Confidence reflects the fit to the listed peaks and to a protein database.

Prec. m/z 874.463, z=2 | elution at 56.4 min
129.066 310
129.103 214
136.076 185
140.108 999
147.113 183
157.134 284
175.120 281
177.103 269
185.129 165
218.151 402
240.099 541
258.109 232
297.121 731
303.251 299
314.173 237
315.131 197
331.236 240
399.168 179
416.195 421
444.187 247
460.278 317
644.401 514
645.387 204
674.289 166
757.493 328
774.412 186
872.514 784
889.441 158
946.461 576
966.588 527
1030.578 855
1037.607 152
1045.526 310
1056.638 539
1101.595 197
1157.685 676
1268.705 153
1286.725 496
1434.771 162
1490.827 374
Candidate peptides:
- EQGFETK[Propionyl]DIK[Propionyl]EIAK [90%]
Mods: propionylation on K7 and propionylation on K10; Molecular formula: C78H126N18O27; Matched intensity: 56%; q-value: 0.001; Protein: Adenosine kinase (ADK, P55263); Location: 250-263; Species: Homo sapiens; Observed mass: 1746.911 Da
Ions assigned:
129.066 310 ?
129.103 214 y1-H2O
136.076 185 ?
140.108 999 ?
147.113 183 y1
157.134 284 int. IA-CO
175.120 281 ?
177.103 269 ?
185.129 165 int. IA
218.151 402 y2
240.099 541 b2-H2O
258.109 232 b2
297.121 731 b3-H2O
303.251 299 ?
314.173 237 int. K[Propionyl]E
315.131 197 b3
331.236 240 y3
399.168 179 ?
416.195 421 ?
444.187 247 b4-H2O
460.278 317 y4
644.401 514 y5
645.387 204 ?
674.289 166 b6-H2O
757.493 328 y6
774.412 186 ?
872.514 784 y7
889.441 158 ?
946.461 576 ?
966.588 527 ?
1030.578 855 ?
1037.607 152 ?
1045.526 310 ?
1056.638 539 y8
1101.595 197 ?
1157.685 676 y9
1268.705 153 y10-H2O
1286.725 496 y10
1434.771 162 ?
1490.827 374 y12

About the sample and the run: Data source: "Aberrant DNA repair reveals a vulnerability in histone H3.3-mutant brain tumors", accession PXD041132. The sample under study is from Homo sapiens. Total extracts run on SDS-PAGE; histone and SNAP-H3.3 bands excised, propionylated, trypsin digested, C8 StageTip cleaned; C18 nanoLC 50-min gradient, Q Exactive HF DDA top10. The sample: strain: U2OS; material: cells (histone gel bands from total extract). Digest: trypsin. Fragment spectra were generated by HCD and measured on Q Exactive HF.